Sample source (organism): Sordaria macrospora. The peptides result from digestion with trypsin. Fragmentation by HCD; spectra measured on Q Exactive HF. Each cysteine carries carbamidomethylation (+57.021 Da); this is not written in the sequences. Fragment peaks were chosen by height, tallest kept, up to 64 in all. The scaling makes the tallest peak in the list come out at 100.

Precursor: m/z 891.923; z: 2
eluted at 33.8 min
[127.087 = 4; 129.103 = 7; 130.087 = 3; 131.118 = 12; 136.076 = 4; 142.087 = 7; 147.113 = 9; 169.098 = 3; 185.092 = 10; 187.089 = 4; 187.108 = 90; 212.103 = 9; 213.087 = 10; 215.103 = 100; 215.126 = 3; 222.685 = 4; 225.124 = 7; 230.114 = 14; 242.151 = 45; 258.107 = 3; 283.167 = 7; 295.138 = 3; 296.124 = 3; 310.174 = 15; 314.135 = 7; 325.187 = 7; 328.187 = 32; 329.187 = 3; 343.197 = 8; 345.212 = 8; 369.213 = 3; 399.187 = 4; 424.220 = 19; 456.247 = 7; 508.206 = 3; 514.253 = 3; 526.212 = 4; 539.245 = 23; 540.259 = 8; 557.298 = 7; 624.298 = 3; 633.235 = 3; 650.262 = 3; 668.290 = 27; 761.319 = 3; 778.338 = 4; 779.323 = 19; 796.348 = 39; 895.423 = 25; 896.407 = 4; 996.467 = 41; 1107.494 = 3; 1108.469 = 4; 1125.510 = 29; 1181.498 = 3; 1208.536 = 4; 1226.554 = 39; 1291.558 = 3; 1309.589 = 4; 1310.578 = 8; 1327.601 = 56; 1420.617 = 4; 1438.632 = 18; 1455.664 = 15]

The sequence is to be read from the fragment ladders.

The neutral mass is 1781.831 Da for the 2+ precursor at m/z 891.923.

y series from the C-terminal end, starting value H2O + H+ (19.018):
y1 147.113: +128.095 = K
y2 310.174: +163.061 = Y
y3 424.220: +114.046 = N
y4 539.245: +115.025 = D
y5 668.290: +129.045 = E
y6 796.348: +128.058 = Q
y7 895.423: +99.075 = V
y8 996.467: +101.044 = T
y9 1125.510: +129.043 = E
y10 1226.554: +101.044 = T
y11 1327.601: +101.047 = T
y12 1455.664: +128.063 = Q
Remaining mass between the last y ion and MH+: 327.17 = a gap, left open

Reading the b ions from the N-terminus, with a proton (1.007) as the start:
b2 215.103: +214.096 = maybe D + V; order not shown
b3 328.187: +113.084 = L/I
b4 456.247: +128.060 = Q
b5 557.298: +101.051 = T

From these steps alone: <gap 214.096>LQTTETVQEDNYK. I and L are not distinguished.

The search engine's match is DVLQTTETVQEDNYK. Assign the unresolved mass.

Gap 214.096 -> DV (214.095)
Its calculated mass is 1781.832 Da, and the precursor gives 1781.831.

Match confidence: 99%
Fragment assignments:
  215.103 b2
  187.108 a2
  1327.601 y11
  242.151 int LQ
  996.467 y8
  796.348 y6
  1226.554 y10
  328.187 b3
  1125.510 y9
  668.290 y5
  895.423 y7
  539.245 y4
  424.220 y3
  779.323 y6-NH3
  1438.632 y12-NH3
  1455.664 y12
  310.174 y2
  230.114 int QT
  212.103 int QT-H2O
  147.113 y1
  1310.578 y11-NH3
  343.197 int LQT
  129.103 y1-H2O
  557.298 b5
  325.187 int LQT-H2O
  456.247 b4
  136.076 Imm-Y
  778.338 y6-H2O
  1208.536 y10-H2O
  1309.589 y11-H2O
  130.087 y1-NH3
  1107.494 y9-H2O
  258.107 int QE